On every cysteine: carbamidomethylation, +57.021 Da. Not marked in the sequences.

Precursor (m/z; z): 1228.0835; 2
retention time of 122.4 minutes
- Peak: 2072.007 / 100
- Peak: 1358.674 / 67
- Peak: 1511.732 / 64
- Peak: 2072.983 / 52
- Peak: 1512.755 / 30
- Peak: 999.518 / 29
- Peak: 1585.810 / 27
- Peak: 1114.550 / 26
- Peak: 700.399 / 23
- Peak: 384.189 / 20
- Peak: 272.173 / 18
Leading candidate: GGPATPEMEQVMLDAILNSDNPR
P(correct): 0.90
Elemental formula: C102H167N29O37S2
Error: +0.2 ppm
Bond coverage: 6 of 22
Source protein: Uncharacterized protein (Pden_3721, A1B8E4)
Residues: 54-76
Organism: Paracoccus denitrificans
Fragment matches:
y2	272.173
y9	999.518
y10	1114.550
y12	1358.674
y14	1585.810
y18	2072.007
b5	384.189

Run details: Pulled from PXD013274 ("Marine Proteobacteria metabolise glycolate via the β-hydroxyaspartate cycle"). The sample under study is from Paracoccus denitrificans PD1222. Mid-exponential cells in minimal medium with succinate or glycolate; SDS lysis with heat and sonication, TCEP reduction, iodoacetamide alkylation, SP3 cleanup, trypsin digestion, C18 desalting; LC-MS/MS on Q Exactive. Conditions of this sample: strain: PD1222; material: cells; time: mid-exponential phase; extract: SDS lysate, tryptic peptides (SP3). Enzyme used for proteolysis: trypsin. Acquisition instrument: Q Exactive.